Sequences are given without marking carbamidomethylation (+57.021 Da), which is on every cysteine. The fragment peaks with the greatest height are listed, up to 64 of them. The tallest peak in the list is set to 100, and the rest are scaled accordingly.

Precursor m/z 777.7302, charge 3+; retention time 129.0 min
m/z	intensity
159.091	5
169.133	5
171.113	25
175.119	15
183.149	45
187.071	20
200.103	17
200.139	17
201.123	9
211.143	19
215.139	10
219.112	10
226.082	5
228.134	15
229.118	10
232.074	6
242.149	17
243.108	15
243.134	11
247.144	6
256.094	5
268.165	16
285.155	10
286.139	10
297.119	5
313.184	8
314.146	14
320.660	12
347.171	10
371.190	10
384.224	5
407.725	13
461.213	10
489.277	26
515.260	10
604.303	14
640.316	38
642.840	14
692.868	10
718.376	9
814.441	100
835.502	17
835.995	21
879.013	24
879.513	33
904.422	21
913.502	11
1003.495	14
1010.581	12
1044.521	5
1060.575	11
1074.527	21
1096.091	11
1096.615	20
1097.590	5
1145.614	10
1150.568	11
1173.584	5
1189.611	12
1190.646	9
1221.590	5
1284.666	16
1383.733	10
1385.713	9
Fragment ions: y_1 +R = 175.119, y_4 +SLN = 489.277, y_5 +D = 604.303, y_7 +PL = 814.441, y_7²⁺ = 407.725, y_8 +V = 913.502, y_9 +F = 1060.575, y_10 +E = 1189.611, b_2 +AV = 171.113, b_3 +A = 242.149, b_4 +A = 313.184, b_5 +A = 384.224, b_6 +M = 515.260, LGD internal = 286.139
Candidate peptides:
  AVAAAMLGDATAVEFVPLDSLNR: 90%
Formula: C102H167N27O33S
Mass error: -10.8 ppm
Bonds covered: 12 of 22
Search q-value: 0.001
Observed mass: 2330.169 Da
Residues whose order the peaks leave open: A1-V2, L7-V13, P17-L18, S20-N22

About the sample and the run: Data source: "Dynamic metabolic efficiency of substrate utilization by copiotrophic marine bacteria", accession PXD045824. Species in the dataset: Alteromonas macleodii and Ruegeria pomeroyi DSS-3. Experimental condition: strain: DSS-3; material: cells; medium: acetate. The protease here was trypsin. Instrument used: Orbitrap Fusion.